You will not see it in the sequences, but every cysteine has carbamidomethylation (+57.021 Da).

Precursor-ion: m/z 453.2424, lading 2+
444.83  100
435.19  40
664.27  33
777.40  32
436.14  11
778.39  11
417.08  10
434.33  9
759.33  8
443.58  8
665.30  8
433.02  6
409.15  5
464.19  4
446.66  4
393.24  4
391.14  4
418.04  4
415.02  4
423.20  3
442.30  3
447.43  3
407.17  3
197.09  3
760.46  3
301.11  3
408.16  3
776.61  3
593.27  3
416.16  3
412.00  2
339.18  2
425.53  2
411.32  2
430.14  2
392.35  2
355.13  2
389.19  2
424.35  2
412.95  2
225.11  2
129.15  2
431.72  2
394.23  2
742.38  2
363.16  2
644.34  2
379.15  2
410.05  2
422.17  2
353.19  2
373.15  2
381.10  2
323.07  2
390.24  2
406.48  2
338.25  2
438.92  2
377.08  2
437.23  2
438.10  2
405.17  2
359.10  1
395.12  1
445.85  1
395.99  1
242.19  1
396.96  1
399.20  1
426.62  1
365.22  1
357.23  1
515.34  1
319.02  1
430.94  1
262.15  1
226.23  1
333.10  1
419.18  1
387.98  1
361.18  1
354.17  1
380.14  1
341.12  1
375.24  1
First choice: KIAEAMDK, probability 99%
Modifications: none
Formula: C38H68N10O13S
Calculated mass: 904.4688 Da
Precursor error: +1.6 ppm
Intensity explained: 26%
Bond coverage: 6 of 7
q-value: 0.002
Precursor neutral mass: 904.470 Da
Order not fixed by the main ion series: M6-D7
Fragment ions: y3 = 393.24 | y4 = 464.19 | y5 = 593.27 | y6 = 664.27 | y7 = 777.40 | y7++ = 389.19 | b4 = 442.30 | b7 = 759.33 | y6 iso1 = 665.30 | b7 iso1 = 760.46 | y7 iso1 = 778.39

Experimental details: Material from Borreliella burgdorferi was analysed. Recorded for this sample: run type: fraction series; strain: B31-5A4; material: cell lysate; medium: BSK-II medium; extract: glycerol gradient 10-40% fraction; fraction: fraction 7. The proteins had been digested by trypsin. Peptides were fragmented with CID and the spectra were recorded on LTQ Orbitrap Velos. Low-resolution MS/MS; allow 0.5 m/z on fragment masses.